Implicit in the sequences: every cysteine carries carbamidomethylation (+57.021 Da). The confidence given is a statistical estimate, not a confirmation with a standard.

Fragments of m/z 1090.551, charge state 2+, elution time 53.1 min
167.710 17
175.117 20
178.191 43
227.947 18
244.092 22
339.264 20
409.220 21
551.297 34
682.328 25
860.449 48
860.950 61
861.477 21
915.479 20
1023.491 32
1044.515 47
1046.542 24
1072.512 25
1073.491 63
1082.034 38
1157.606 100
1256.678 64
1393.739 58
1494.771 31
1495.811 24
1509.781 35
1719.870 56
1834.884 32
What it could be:
1. AFQNPQTHVIENLHAAAYR - 0.99
Chemical formula: C97H146N30O28 | Calculated mass: 2179.0923 Da | Share of listed intensity explained: 68% | Cleavages seen: 10 of 18 | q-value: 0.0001 | Source protein: Cytochrome b-c1 complex subunit 2, mitochondrial (UQCRC2, P22695) | Location: 165-183 | Measured neutral mass: 2179.087 Da | Cleavage: one end was not made by the enzyme
What each peak is:
mz,ion
175.12,y1
244.09,internal EN
409.22,y3
551.30,y5
860.45,y15^2
860.95,y15^2 M+1
915.48,y8
1023.49,b9
1044.52,y9
1046.54,y18-NH3^2
1082.03,prec-NH3^2
1157.61,y10
1256.68,y11
1393.74,y12
1494.77,y13
1719.87,y15

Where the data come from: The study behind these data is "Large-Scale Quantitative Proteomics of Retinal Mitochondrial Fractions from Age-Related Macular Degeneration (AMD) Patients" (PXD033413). Organism of origin: Homo sapiens. Sample conditions: material: retinal pigment epithelium, organelle-enriched fraction; clinical group: early AMD (Minnesota Grading System stage 2). The protein sample was treated with trypsin for digestion. MS instrument: Orbitrap Fusion Lumos.